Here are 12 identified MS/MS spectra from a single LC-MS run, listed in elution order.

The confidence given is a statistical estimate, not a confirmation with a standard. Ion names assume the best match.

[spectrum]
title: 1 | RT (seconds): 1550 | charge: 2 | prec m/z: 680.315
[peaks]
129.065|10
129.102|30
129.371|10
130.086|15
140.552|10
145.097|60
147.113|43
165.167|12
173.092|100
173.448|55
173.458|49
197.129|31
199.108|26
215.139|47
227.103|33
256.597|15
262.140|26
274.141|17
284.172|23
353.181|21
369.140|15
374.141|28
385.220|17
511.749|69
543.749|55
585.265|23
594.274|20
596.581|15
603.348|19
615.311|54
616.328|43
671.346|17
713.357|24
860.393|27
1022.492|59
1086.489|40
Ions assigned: y1 at 147.113 | y2 at 284.172 | y3 at 385.220 | y6 at 713.357 | y7 at 860.393 | y9 at 1086.489 | y9²⁺ at 543.749 | y10²⁺ at 594.274 | b2 at 173.092 | b3 at 274.141 | y1-H2O at 129.102 | y1-NH3 at 130.086 | y9-CH4SO at 1022.492 | y9-CH4SO²⁺ at 511.749 | y10-H2O²⁺ at 585.265 | b4-H2O at 353.181 | a2 at 145.097 | internal TP at 199.108 | internal PE at 227.103 | internal PEM[Oxidation] at 374.141
Likeliest peptide: TATPEM[Oxidation]AQETHK 0.99

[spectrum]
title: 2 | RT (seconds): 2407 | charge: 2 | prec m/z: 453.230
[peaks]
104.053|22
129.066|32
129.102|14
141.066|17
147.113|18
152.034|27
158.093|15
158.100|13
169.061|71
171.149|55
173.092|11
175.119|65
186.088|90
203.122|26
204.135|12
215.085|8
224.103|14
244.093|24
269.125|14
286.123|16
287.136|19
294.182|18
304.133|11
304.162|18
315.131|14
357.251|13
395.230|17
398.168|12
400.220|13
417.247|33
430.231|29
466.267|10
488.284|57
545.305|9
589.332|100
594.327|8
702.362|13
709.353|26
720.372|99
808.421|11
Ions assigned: y1 at 175.119 | y2 at 304.162 | y3 at 417.247 | y4 at 488.284 | y5 at 589.332 | y6 at 720.372 | b2 at 186.088 | y2-NH3 at 287.136 | y3-NH3 at 400.220 | y6-H2O at 702.362 | b2-NH3 at 169.061 | a2 at 158.093 | internal TA at 173.092 | internal MTA-H2O at 286.123 | internal MTA at 304.133 | immonium M at 104.053
Likeliest peptide: GQMTALER 0.99

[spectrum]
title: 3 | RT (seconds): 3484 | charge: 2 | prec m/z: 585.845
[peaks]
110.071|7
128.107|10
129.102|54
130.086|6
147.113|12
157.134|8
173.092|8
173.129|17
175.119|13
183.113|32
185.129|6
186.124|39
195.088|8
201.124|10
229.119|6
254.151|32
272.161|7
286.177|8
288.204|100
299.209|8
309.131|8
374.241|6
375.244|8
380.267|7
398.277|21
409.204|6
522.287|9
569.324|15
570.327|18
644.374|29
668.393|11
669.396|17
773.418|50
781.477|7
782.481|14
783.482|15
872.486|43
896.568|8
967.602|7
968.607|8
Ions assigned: y1 at 175.119 | y2 at 288.204 | y6 at 644.374 | y7 at 773.418 | y8 at 872.486 | b3 at 299.209 | b4 at 398.277 | y5-NH3 at 570.327 | b4-H2O at 380.267 | internal IA-CO at 157.134 | internal IA at 185.129 | internal GK at 186.124 | internal VE-CO at 201.124 | internal VE at 229.119
Likeliest peptide: IGKVEGIADIR 0.99

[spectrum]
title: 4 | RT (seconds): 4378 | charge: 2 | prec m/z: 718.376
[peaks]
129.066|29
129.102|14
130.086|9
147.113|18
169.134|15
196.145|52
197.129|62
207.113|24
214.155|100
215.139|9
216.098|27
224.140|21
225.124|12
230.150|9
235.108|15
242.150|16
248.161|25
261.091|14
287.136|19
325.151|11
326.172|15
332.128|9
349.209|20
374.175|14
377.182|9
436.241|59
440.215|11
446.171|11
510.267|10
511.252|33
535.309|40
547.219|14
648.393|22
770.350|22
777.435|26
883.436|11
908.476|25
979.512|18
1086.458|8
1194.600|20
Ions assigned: y1 at 147.113 | y2 at 248.161 | y3 at 349.209 | y4 at 436.241 | y5 at 535.309 | y6 at 648.393 | y7 at 777.435 | y8 at 908.476 | y9 at 979.512 | y11 at 1194.600 | b2 at 242.150 | y1-H2O at 129.102 | y1-NH3 at 130.086 | y2-H2O at 230.150 | b2-H2O at 224.140 | b2-NH3 at 225.124 | b3-NH3 at 326.172 | b4-NH3 at 440.215 | b5-H2O at 510.267 | b5-NH3 at 511.252 | b7-H2O at 770.350 | b8-H2O at 883.436 | a2 at 214.155 | internal IT-H2O at 197.129 | internal IT at 215.139 | internal TN at 216.098 | internal ME at 261.091 | internal TNA at 287.136 | internal AME at 332.128 | internal MEI at 374.175 | internal NAME at 446.171
Likeliest peptide: QITNAMEIVSTTK 0.99

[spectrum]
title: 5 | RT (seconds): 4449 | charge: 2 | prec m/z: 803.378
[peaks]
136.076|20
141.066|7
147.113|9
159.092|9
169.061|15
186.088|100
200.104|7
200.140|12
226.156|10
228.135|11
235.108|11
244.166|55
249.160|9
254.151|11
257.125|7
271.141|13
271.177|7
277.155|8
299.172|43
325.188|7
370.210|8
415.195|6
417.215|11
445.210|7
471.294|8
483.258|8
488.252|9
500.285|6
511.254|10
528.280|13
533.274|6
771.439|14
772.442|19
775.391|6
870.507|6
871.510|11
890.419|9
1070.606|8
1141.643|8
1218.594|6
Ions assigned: y3 at 417.215 | y6 at 775.391 | y7 at 890.419 | y10 at 1218.594 | immonium W at 159.092
Likeliest peptide: NSWSQIDVQMQNR 0.90

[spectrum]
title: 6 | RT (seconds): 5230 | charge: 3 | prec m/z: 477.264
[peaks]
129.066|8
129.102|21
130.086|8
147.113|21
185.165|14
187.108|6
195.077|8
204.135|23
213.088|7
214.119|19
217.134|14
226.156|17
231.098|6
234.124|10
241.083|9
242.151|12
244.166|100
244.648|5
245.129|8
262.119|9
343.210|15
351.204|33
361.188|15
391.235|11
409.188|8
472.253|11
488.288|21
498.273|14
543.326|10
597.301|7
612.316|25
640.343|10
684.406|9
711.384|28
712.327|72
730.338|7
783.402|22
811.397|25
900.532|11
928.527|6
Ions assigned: y1 at 147.113 | y2 at 244.166 | y3 at 391.235 | y4 at 488.288 | y4²⁺ at 244.648 | b6 at 730.338 | y1-H2O at 129.102 | y1-NH3 at 130.086 | y2-H2O at 226.156 | b2-H2O at 241.083 | b5-H2O at 597.301 | b6-H2O at 712.327 | b7-H2O at 811.397 | a2 at 231.098 | internal PF-CO at 217.134 | internal PF at 245.129 | internal SIRD at 472.253
Likeliest peptide: EESIRDVIPFPK 0.90
Another precursor seems to contribute: GAIVNFFGK [z=2] - b2 at 129.066 | y2 at 204.135 | b3 at 242.151 | y3 at 351.204 | y4 at 498.273 | y5 at 612.316 | y6 at 711.384

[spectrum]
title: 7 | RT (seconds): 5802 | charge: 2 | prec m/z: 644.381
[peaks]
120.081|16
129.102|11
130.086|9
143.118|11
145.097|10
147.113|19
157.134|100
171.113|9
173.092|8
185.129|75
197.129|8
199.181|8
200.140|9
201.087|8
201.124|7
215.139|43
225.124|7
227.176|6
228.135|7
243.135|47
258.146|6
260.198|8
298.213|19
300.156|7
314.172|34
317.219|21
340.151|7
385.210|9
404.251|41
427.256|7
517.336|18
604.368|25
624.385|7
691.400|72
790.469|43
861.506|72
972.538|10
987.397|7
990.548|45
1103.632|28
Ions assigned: y1 at 147.113 | y2 at 260.198 | y3 at 317.219 | y4 at 404.251 | y5 at 517.336 | y6 at 604.368 | y7 at 691.400 | y8 at 790.469 | y9 at 861.506 | y10 at 990.548 | y11 at 1103.632 | b2 at 185.129 | b3 at 298.213 | b4 at 427.256 | y1-H2O at 129.102 | y1-NH3 at 130.086 | y10-H2O at 972.538 | a2 at 157.134 | internal AV-CO at 143.118 | internal AV at 171.113 | internal EA-CO at 173.092 | internal IL-CO at 199.181 | internal EA at 201.087 | internal SL at 201.124 | internal LE-CO at 215.139 | internal LE-H2O at 225.124 | internal IL at 227.176 | internal LE at 243.135 | internal AVS at 258.146 | internal EAV at 300.156 | internal LEA at 314.172
Likeliest peptide: AILEAVSSLSGLK 0.99

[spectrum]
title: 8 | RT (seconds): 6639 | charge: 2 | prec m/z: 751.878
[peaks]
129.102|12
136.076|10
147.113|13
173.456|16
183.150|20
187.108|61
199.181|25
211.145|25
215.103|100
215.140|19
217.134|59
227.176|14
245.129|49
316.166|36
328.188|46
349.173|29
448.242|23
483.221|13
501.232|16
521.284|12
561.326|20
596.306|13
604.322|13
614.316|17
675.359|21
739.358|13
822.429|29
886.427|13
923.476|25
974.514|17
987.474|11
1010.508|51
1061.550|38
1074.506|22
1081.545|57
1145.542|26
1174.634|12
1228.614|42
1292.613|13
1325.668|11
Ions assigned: y5 at 521.284 | y7 at 739.358 | y8 at 886.427 | y9 at 987.474 | y10 at 1074.506 | y11 at 1145.542 | y12 at 1292.613 | b2 at 211.145 | y6-CH4SO at 604.322 | y7-CH4SO at 675.359 | y8-CH4SO at 822.429 | y9-CH4SO at 923.476 | y10-CH4SO at 1010.508 | y11-CH4SO at 1081.545 | y12-CH4SO at 1228.614 | y13-CH4SO at 1325.668 | a2 at 183.150
Likeliest peptide: IPFASTFAM[Oxidation]FAAGR 0.90

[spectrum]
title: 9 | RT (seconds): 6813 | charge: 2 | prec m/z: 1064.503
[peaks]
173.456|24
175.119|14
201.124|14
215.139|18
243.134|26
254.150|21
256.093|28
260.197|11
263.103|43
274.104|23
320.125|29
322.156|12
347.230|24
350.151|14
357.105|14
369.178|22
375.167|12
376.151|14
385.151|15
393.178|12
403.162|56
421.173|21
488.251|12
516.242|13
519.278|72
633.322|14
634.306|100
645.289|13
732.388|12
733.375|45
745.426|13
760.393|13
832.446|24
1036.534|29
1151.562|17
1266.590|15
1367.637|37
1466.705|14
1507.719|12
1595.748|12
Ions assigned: y2 at 260.197 | y3 at 347.230 | y5 at 519.278 | y6 at 633.322 | y7 at 732.388 | b2 at 263.103 | b3 at 320.125 | b4 at 421.173 | b4-H2O at 403.162 | b5-H2O at 516.242 | b6-H2O at 645.289 | a4 at 393.178 | internal DGT-H2O at 256.093 | internal DGT at 274.104
Likeliest peptide: FDGTIEVTDDGFVVNGDSIK 0.90

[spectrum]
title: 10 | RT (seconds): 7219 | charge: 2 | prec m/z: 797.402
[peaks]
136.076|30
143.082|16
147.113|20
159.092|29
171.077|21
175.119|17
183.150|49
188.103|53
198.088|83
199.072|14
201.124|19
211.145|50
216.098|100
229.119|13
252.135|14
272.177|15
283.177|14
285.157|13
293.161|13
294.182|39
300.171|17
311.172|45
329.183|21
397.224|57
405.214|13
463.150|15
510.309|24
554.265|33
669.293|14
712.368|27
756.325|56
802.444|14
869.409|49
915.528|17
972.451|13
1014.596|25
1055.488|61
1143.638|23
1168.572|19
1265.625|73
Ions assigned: y1 at 147.113 | y2 at 294.182 | y4 at 554.265 | y5 at 669.293 | y6 at 756.325 | y7 at 869.409 | y8 at 1055.488 | y9 at 1168.572 | y10 at 1265.625 | b2 at 216.098 | b3 at 329.183 | y3-H2O at 405.214 | b2-H2O at 198.088 | b2-NH3 at 199.072 | b3-H2O at 311.172 | a2 at 188.103 | internal LP-CO at 183.150 | internal LS at 201.124 | internal LP at 211.145 | internal LW-CO at 272.177 | internal LW at 300.171 | internal PLW at 397.224 | internal SDME at 463.150 | internal LPLW at 510.309 | internal PLWLSD at 712.368 | immonium W at 159.092
Likeliest peptide: NTLPLWLSDMEFK 0.99

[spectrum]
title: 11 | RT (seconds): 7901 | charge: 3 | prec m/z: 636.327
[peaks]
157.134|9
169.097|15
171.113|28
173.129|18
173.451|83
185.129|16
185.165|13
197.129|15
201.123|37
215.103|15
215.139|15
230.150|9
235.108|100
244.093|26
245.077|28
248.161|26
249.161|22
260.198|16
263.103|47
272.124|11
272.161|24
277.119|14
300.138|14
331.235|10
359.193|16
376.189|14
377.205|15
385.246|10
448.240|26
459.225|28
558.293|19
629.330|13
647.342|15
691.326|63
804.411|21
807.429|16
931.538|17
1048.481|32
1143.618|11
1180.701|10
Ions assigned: y2 at 248.161 | y3 at 377.205 | y4 at 448.240 | y6 at 691.326 | y7 at 804.411 | y9 at 1048.481 | b2 at 263.103 | b3 at 376.189 | b6 at 647.342 | y2-H2O at 230.150 | y3-H2O at 359.193 | b4-H2O at 459.225 | b5-H2O at 558.293 | b6-H2O at 629.330 | a2 at 235.108 | internal AL-CO at 157.134 | internal VA at 171.113 | internal TV-CO at 173.129 | internal AL at 185.129 | internal IT-H2O at 197.129 | internal TV at 201.123 | internal VD at 215.103 | internal IT at 215.139 | internal NE at 244.093 | internal DE at 245.077 | internal TVA at 272.161 | internal ITVA at 385.246
Likeliest peptide: DFITVALVDEINEAETK 0.98

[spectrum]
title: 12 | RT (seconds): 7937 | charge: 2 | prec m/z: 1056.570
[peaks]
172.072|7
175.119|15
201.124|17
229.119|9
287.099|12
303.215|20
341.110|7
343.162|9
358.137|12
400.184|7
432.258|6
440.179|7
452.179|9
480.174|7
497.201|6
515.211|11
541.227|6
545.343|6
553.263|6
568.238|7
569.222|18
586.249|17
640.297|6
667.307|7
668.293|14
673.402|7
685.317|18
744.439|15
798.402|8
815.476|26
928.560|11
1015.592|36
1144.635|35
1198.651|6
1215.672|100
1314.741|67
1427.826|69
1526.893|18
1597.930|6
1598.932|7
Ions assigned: y1 at 175.119 | y2 at 303.215 | y3 at 432.258 | y4 at 545.343 | y5 at 673.402 | y6 at 744.439 | y7 at 815.476 | y8 at 928.560 | y9 at 1015.592 | y10 at 1144.635 | y11 at 1215.672 | y12 at 1314.741 | y13 at 1427.826 | y14 at 1526.893 | y15 at 1597.930 | b2 at 229.119 | b3 at 343.162 | b4 at 400.184 | b5 at 515.211 | b6 at 586.249 | b7 at 685.317 | b8 at 798.402 | y11-NH3 at 1198.651 | b5-H2O at 497.201 | b6-H2O at 568.238 | b6-NH3 at 569.222 | b7-H2O at 667.307 | b7-NH3 at 668.293 | a2 at 201.124 | internal NG at 172.072 | internal NGD at 287.099 | internal NGDA at 358.137 | y15 iso1 at 1598.932
Likeliest peptide: DLNGDAVLVAESIAAQIEKR 0.99

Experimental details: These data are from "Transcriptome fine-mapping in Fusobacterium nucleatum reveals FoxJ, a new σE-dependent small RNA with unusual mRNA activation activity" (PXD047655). Sample: Fusobacterium nucleatum subsp. nucleatum ATCC 23726. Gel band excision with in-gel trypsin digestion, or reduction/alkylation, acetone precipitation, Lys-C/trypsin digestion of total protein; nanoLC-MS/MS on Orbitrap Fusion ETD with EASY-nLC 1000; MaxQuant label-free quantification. Sample details: strain: ATCC 23726; material: cells; genome: NZ_CP028109.1. Enzyme used for proteolysis: trypsin. The instrument was Orbitrap Fusion, and the fragmentation method was HCD.